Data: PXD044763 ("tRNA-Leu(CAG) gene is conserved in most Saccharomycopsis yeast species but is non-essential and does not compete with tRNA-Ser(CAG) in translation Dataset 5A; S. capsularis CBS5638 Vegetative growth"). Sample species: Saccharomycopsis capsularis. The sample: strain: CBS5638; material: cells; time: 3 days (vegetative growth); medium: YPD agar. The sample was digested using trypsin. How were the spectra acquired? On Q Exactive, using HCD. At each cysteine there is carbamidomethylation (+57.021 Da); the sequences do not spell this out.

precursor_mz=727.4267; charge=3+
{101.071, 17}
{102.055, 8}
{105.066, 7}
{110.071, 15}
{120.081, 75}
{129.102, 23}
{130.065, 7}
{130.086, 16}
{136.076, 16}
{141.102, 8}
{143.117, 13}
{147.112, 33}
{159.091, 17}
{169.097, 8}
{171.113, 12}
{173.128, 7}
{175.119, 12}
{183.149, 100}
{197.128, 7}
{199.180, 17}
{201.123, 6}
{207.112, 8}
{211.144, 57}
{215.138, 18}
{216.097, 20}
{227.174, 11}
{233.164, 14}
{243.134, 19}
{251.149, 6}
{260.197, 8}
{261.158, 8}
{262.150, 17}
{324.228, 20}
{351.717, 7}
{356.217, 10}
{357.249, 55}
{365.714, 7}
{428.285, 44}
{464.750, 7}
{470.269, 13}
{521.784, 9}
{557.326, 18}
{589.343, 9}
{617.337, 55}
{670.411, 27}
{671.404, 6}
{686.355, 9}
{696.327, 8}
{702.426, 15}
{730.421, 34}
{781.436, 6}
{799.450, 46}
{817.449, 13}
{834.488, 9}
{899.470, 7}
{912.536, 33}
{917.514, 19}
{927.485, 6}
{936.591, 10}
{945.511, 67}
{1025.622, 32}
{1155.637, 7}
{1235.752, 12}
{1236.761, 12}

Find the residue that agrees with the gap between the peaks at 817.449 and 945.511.
The match is glutamine (Q): gap 128.062, residue mass 128.059.

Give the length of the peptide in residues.
The peptide has 19 residues.

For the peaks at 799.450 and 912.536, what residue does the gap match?
Delta = 113.086; match: leucine or isoleucine (L/I) (residue mass 113.084).

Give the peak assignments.
y1 +K 147.112, y2 +I 260.197, y3 +P 357.249, y4 +A 428.285, y5 +E 557.326, y6 +L 670.411, y7 +E 799.450, y8 +L 912.536, y9 +L 1025.622, y11 +PI 1235.752, b4 470.269, b5 +F 617.337, b6 +I 730.421, b6^2 365.714, b7 +S 817.449, b8 +Q 945.511, b9^2 +P 521.784, b10 +I 1155.637, y1-H2O 129.102, y1-NH3 130.086, y7-H2O 781.436, b8-NH3^2 464.750, a5 589.343, a6 702.426, a8 917.514, internal AP-CO 141.102, internal AP 169.097, internal IS-CO 173.128, internal PI-CO 183.149, internal IL-CO 199.180, internal IS 201.123, internal PI 211.144, internal EI-CO 215.138, internal SQ 216.097, internal IL 227.174, internal IF-CO 233.164, internal EI 243.134, internal IF 261.158, internal PIL 324.228, internal LLE 356.217, Imm-Q 101.071, Imm-E 102.055, Imm-F 120.081, y11 iso1 1236.761

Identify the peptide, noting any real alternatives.
AREIFISQPILLELEAPIK [0.99]

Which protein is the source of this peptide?
Serine/threonine-protein phosphatase (DASC09_003850, A0AAV5QF20, Saccharomycopsis crataegensis), residues 42 to 60.

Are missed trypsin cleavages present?
Cleavage did not occur after R2; the total is 1.